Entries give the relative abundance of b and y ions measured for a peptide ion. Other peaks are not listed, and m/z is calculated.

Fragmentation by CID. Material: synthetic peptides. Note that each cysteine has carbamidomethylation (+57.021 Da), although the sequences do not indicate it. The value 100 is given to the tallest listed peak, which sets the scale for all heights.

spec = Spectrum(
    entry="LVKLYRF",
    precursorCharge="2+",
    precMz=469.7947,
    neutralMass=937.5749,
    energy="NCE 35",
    mzs=[166.086, 213.160, 322.187, 341.255, 363.719, 387.255, 413.253, 454.339, 485.251, 598.335, 726.430, 773.503],
    intensities=[6, 8, 4, 4, 100, 16, 15, 16, 25, 44, 40, 3],
    ann=["y1", "b2", "y2", "b3", "y5 2+", "b6 2+", "y6 2+", "b4", "y3", "y4", "y5", "b6"]
)

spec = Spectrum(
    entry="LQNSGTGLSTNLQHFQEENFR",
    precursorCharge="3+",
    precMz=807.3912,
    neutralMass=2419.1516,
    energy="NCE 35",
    mzs=[242.150, 356.193, 436.230, 443.225, 553.754, 694.315, 726.365, 731.347, 771.400, 781.871, 822.374, 825.387, 881.929, 910.440, 960.964, 969.442, 989.474, 1032.990, 1090.012, 1106.501],
    intensities=[4, 1, 2, 1, 2, 1, 1, 2, 3, 4, 2, 7, 4, 20, 10, 2, 21, 21, 100, 2],
    ann=["b2", "b3", "y3", "b4", "y8 2+", "y5", "b14 2+", "y11 2+", "b8", "y12 2+", "y6", "y13 2+", "y14 2+", "y15 2+", "y16 2+", "y7", "y17 2+", "y18 2+", "y19 2+", "y8"]
)

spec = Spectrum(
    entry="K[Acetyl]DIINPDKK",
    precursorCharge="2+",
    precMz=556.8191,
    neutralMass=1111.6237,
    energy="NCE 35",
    mzs=[244.147, 256.658, 275.208, 286.140, 357.711, 390.235, 399.224, 414.253, 419.719, 471.766, 483.766, 487.287, 512.308, 601.330, 626.351, 714.414, 723.404, 827.499, 838.430, 942.525, 966.525],
    intensities=[2, 17, 77, 47, 5, 2, 100, 8, 2, 23, 24, 76, 44, 91, 52, 63, 3, 85, 98, 23, 15],
    ann=["y4 2+", "b4 2+", "y2", "b2", "y6 2+", "y3", "b3", "y7 2+", "b7 2+", "y8 2+", "b8 2+", "y4", "b4", "y5", "b5", "y6", "b6", "y7", "b7", "y8", "b8"]
)

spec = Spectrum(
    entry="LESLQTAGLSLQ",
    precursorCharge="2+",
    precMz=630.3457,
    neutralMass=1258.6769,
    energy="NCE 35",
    mzs=[243.134, 260.160, 330.166, 347.193, 443.250, 460.277, 517.298, 571.309, 588.335, 672.356, 689.383, 743.393, 800.415, 817.441, 913.499, 930.525, 1000.531, 1017.557, 1113.615],
    intensities=[6, 11, 3, 27, 5, 11, 100, 33, 24, 15, 56, 75, 7, 7, 51, 3, 12, 3, 32],
    ann=["b2", "y2", "b3", "y3", "b4", "y4", "y5", "b5", "y6", "b6", "y7", "b7", "b8", "y8", "b9", "y9", "b10", "y10", "b11"]
)